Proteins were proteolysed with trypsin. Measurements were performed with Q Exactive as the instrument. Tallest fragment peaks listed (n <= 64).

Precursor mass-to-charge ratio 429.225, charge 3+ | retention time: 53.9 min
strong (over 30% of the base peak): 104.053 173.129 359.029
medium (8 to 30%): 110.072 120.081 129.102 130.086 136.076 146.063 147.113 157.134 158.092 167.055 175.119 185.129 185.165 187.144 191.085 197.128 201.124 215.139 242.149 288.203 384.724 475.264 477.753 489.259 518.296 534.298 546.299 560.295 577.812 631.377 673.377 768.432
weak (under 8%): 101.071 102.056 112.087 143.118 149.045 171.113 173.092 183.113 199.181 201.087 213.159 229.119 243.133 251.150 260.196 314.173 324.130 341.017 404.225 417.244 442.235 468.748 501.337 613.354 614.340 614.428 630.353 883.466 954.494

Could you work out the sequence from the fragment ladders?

Precursor (3+) at m/z 429.225: neutral mass 1284.653 Da.

With water plus a proton (19.018) as the starting point, the y ladder from the C-terminus reads:
y1 175.119: +156.101 = R
y2 288.203: +113.084 = L/I
y3 417.244: +129.041 = E
y4 518.296: +101.052 = T
y5 631.377: +113.081 = L/I
y6 768.432: +137.055 = H
y7 883.466: +115.034 = D
y8 954.494: +71.028 = A
MH+ exceeds the last y ion by 331.17, corresponding to a stretch of undetermined residues

So far the sequence reads (331.17 Da)ADHLTELR, with masses in place of the unread parts. L is written for L/I.

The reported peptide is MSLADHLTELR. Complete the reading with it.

The gap of 331.17 is MSL, calculated 331.157.
The whole peptide comes to 1284.650 Da, against 1284.653 measured.

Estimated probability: 0.99
Assignments:
imm E: 102.056
imm M: 104.053
imm H: 110.072
imm R-NH3: 112.087
y1-NH3: 158.092
y1: 175.119
a2: 191.085
y2: 288.203
int. ADH: 324.130
y6++: 384.724
y3: 417.244
y7++: 442.235
y8-H2O++: 468.748
y8++: 477.753
y4: 518.296
y9++: 534.298
y10++: 577.812
y5-NH3: 614.340
y5: 631.377
y6: 768.432
y7: 883.466
y8: 954.494